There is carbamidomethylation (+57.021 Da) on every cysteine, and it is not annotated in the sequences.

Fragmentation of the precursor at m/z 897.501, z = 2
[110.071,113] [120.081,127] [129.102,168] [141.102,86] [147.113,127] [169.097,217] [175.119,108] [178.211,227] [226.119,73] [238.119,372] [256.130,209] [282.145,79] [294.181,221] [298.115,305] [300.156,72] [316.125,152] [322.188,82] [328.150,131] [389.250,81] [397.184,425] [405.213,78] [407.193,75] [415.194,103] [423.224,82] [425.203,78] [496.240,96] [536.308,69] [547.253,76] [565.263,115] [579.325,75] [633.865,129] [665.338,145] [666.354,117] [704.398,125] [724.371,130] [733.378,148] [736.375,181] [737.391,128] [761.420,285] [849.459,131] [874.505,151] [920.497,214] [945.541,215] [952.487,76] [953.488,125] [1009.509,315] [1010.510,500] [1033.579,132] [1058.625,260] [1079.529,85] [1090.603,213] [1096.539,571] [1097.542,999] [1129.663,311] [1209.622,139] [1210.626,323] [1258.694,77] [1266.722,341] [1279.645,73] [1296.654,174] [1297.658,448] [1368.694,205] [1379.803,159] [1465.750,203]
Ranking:
  (+42.01)-N(+0.98)ASVIHALALGPALEFK	0.90
Molecular formula: C83H132N20O24; Calculated monoisotopic mass: 1792.9723 Da; Share of listed intensity explained: 29%; Cleavages seen: 12 of 16; Order not shown by the fragments: N1-V4, P12-A13
Marked peaks: 110.07 is immonium H | 120.08 is immonium F | 129.10 is y1-H2O | 141.10 is internal PA-CO | 147.11 is y1 | 169.10 is internal PA | 226.12 is internal GPA | 294.18 is y2 | 322.19 is internal IHA | 405.21 is y3-H2O | 423.22 is y3 | 536.31 is y4 | 633.87 is y12++ | 704.40 is y6 | 761.42 is y7 | 874.51 is y8 | 945.54 is y9 | 1033.58 is b10 | 1058.63 is y10 | 1129.66 is y11 | 1266.72 is y12 | 1379.80 is y13

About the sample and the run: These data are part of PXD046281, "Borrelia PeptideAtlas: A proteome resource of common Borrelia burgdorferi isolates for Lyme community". The specimen is from Borreliella burgdorferi. Sample conditions: run type: fraction series; strain: B31-5A4; extract: total proteome, high pH reversed-phase fractionation; fraction: fraction 11.